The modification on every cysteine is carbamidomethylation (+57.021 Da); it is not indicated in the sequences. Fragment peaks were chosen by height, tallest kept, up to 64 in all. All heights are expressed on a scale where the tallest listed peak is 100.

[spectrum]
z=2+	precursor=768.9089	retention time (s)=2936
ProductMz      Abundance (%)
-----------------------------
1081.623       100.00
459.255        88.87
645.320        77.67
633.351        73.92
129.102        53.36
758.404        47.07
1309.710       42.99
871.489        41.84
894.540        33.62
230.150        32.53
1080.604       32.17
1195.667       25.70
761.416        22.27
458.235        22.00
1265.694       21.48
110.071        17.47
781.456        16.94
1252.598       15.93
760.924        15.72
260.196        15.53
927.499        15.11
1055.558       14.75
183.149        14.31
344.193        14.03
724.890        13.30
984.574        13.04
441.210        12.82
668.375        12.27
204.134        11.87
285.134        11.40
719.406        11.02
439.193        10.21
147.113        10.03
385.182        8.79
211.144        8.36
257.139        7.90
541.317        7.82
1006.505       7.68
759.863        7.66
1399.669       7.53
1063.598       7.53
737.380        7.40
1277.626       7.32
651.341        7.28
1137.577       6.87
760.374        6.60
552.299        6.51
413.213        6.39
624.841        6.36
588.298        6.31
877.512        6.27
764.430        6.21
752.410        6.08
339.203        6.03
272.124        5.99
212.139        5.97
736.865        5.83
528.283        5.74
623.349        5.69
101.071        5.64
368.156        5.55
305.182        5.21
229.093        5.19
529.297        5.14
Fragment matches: 633.351 (y12 2+) | 129.102 (y1-H2O) | 1265.694 (y12) | 260.196 (y2) | 927.499 (y9) | 1055.558 (y10) | 668.375 (y6-NH3) | 147.113 (y1) | 1277.626 (b13) | 624.841 (y12-NH3 2+) | 272.124 (b3) | 528.283 (y10 2+) | 101.071 (imm(Q)) | 529.297 (y5)
Top candidate: DGVPIQGNARPGDLK
Confidence in the match: high
Other contenders: none
PTMs: none | Matched intensity: 22% | Backbone bonds with an ion: 6 of 14 | Precursor neutral mass: 1535.803 Da | Order taken from the database: D1-V3, P4-I5, G7-R10, P11-D13

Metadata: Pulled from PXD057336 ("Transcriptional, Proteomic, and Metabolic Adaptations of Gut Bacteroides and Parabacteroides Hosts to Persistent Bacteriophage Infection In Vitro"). The digesting enzyme was trypsin. Instrument and fragmentation method: Orbitrap Exploris 480, HCD.